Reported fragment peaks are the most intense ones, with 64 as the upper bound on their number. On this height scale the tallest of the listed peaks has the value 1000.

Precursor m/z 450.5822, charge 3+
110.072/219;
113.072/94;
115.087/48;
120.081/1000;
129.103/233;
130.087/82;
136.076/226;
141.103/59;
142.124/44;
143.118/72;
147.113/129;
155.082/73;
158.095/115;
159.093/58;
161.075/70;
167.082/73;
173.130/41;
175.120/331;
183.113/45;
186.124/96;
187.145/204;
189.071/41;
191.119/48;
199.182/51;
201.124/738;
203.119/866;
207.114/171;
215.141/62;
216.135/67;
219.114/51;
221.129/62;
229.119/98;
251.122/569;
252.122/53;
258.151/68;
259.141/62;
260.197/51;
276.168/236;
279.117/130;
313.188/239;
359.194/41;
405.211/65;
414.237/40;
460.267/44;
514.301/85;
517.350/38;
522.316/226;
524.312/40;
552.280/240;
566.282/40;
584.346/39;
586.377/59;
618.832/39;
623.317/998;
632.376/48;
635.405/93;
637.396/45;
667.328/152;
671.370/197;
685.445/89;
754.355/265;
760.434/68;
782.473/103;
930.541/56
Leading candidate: ITTDHFLPIHR (prob. 95%)
Chemical formula: C62H96N18O16 | Calculated monoisotopic mass: 1348.7252 Da | Error: -0.3 ppm | Matched intensity: 24% | Bonds covered: 7 of 10 | Neutral mass: 1348.725 Da | Order not shown by the fragments: T3-D4, P8-H10
Fragment annotation:
imm. F 120.081
y1 175.120
y4 522.316
imm. H 110.072
a2 187.145
y1-NH3 158.095
y6 782.473
y5 635.405
b2 215.141
y7++ 460.267
y10++ 618.832

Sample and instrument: Digestion enzyme: trypsin. These are HCD spectra.